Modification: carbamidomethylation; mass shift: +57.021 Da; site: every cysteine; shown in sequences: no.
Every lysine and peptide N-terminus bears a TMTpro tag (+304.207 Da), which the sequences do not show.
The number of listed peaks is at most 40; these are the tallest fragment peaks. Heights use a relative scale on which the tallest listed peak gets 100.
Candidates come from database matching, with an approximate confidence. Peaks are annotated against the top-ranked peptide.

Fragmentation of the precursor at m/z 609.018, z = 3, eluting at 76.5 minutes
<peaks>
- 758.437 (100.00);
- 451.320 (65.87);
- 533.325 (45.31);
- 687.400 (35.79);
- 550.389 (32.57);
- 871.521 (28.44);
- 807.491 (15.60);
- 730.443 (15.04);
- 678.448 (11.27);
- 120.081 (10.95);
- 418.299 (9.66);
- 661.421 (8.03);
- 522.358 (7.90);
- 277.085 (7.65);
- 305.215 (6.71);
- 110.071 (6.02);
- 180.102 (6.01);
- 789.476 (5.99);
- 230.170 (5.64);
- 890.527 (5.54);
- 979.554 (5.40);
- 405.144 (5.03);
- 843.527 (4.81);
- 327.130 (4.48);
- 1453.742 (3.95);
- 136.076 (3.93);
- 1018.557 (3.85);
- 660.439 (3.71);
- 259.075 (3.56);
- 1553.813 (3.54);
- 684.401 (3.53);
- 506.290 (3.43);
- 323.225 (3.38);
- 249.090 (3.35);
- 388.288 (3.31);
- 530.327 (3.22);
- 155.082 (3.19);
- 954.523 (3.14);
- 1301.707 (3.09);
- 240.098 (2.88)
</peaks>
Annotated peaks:
| m/z | ion |
|---|---|
| 451.320 | y1 +K |
| 550.389 | y2 +V |
| 678.448 | y3 +Q |
| 807.491 | y4 +E |
| 954.523 | y5 +M(ox) |
| 418.299 | b1 +L |
| 533.325 | b2 +D |
| 687.400 | b4 +PG |
| 758.437 | b5 +A |
| 871.521 | b6 +I |
| 1018.557 | b7 +M(ox) |
| 660.439 | y3-H2O |
| 661.421 | y3-NH3 |
| 789.476 | y4-H2O |
| 890.527 | y5-CH4SO |
| 730.443 | a5 |
| 843.527 | a6 |
| 155.082 | int. PG |
| 249.090 | int. M(ox)E-CO |
| 259.075 | int. M(ox)E-H2O |
| 277.085 | int. M(ox)E |
| 405.144 | int. M(ox)EQ |
| 305.215 | cleaved tag |
Proposed peptide: LDPGAIM(ox)EQVK
Probability correct: 99%
Alternatives: none found
Monoisotopic mass: 1824.0312 Da
Share of listed intensity explained: 84%
Cleavages seen: 9 of 10
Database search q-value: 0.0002
Source protein: Mitochondrial import inner membrane translocase subunit Tim13 (Timm13, P62076)
Location: 17-27
Taxon: Rattus norvegicus
Measured neutral mass: 1824.032 Da

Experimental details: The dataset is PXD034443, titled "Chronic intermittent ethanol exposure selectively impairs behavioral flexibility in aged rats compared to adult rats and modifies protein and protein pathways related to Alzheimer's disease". Derived from Rattus norvegicus. Recorded for this sample: material: hippocampus; time: young adult (8 weeks old at start); tmt mix: ethanol gavage and water gavage rats; fraction: 6. Enzyme used for proteolysis: trypsin. Data acquired on Q Exactive HF.